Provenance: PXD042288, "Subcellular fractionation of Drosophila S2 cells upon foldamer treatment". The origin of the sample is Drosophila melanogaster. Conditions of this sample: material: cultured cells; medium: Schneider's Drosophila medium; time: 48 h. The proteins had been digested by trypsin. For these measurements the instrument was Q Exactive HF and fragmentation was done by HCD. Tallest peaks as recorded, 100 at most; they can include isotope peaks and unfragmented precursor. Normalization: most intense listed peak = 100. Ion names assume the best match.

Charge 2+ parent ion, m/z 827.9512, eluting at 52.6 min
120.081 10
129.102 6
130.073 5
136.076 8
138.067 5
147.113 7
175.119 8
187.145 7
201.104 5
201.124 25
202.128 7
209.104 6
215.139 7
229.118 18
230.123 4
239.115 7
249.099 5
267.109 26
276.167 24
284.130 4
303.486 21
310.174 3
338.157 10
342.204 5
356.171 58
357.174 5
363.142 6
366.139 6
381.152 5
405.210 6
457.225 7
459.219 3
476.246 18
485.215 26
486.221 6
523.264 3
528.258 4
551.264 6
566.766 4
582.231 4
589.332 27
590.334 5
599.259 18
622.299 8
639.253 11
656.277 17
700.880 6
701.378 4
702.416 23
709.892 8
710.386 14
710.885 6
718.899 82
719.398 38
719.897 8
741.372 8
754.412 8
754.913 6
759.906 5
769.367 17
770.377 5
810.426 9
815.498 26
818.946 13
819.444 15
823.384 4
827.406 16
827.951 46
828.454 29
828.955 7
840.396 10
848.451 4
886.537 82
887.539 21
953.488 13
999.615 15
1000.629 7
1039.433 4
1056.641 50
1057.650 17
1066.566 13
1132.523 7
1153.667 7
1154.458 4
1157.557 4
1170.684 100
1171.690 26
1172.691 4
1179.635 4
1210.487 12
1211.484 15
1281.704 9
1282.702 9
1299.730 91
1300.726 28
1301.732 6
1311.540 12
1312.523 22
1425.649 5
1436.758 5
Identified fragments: {"120.081": "imm. F", "175.119": "y1", "201.104": "b2-H2O", "209.104": "int AH", "239.115": "int HE-CO", "249.099": "int HE-H2O", "267.109": "int HE", "276.167": "y2", "338.157": "b3-H2O", "356.171": "b3", "357.174": "b3 13C", "363.142": "int HEN-H2O", "381.152": "int HEN", "405.210": "y3", "459.219": "y4-NH3", "476.246": "y4", "485.215": "b4", "486.221": "b4 13C", "582.231": "b5-NH3", "589.332": "y5", "590.334": "y5 13C", "599.259": "b5", "639.253": "b6-NH3", "656.277": "b6", "702.416": "y6", "709.892": "y13-H2O++", "710.386": "y13-NH3++", "710.885": "y13-NH3++ 13C", "718.899": "y13++", "719.398": "y13++ 13C", "719.897": "y13++ 13C2", "741.372": "a7", "754.412": "y14++", "754.913": "y14++ 13C", "769.367": "b7", "770.377": "b7 13C", "815.498": "y7", "818.946": "precursor-H2O++", "819.444": "precursor-NH3++", "823.384": "b8-NH3", "827.951": "precursor++", "828.454": "precursor++ 13C", "828.955": "precursor++ 13C2", "840.396": "b8", "886.537": "y8", "887.539": "y8 13C", "953.488": "b9", "999.615": "y9", "1056.641": "y10", "1057.650": "y10 13C", "1066.566": "b10", "1153.667": "y11-NH3", "1170.684": "y11", "1171.690": "y11 13C", "1172.691": "y11 13C2", "1281.704": "y12-H2O", "1282.702": "y12-NH3", "1299.730": "y12", "1300.726": "y12 13C", "1301.732": "y12 13C2"}
Candidates, best first:
* FAHENGIALIIAETR (99%)
Chemical formula: C74H119N21O22; Explained intensity: 79%; Bonds covered: 14 of 14; Residues the ladder does not order: none